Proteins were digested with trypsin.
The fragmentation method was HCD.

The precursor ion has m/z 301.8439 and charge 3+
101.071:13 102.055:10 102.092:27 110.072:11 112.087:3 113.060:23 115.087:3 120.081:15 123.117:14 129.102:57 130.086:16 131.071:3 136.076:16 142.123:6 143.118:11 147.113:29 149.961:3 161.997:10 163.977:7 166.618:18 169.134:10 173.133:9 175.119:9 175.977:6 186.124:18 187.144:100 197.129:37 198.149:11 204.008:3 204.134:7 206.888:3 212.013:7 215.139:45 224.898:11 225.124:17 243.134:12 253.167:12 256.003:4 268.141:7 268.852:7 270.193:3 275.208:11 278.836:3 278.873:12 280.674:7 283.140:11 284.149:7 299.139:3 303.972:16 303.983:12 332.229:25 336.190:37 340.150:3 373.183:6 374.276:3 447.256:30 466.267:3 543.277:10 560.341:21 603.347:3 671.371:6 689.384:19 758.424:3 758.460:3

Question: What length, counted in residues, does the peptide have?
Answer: Length: 8 residues.

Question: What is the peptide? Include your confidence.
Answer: TIELDGKK (confidence 0.99)

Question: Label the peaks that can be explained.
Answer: a2 = 187.14 | y1-H2O = 129.10 | b2 = 215.14 | b2-H2O = 197.13 | y6-H2O^2+ = 336.19 | y4 = 447.26 | y1 = 147.11 | y3 = 332.23 | y5 = 560.34 | y6 = 689.38 | internal-GK = 186.12 | y3^2+ = 166.62 | internal-IE-H2O = 225.12 | y1-NH3 = 130.09 | internal-IE = 243.13 | y2 = 275.21 | Imm-E = 102.06 | y5^2+ = 280.67 | y6-H2O = 671.37

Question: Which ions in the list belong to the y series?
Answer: y1, y2, y3, y4, y5 and y6.

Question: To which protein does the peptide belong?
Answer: Ras-related protein Rab-8B (Rab8b, P61028), residues 49 to 56.

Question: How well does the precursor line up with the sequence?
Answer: The theoretical value, m/z 301.8430, yields a relative error of +2.8 ppm.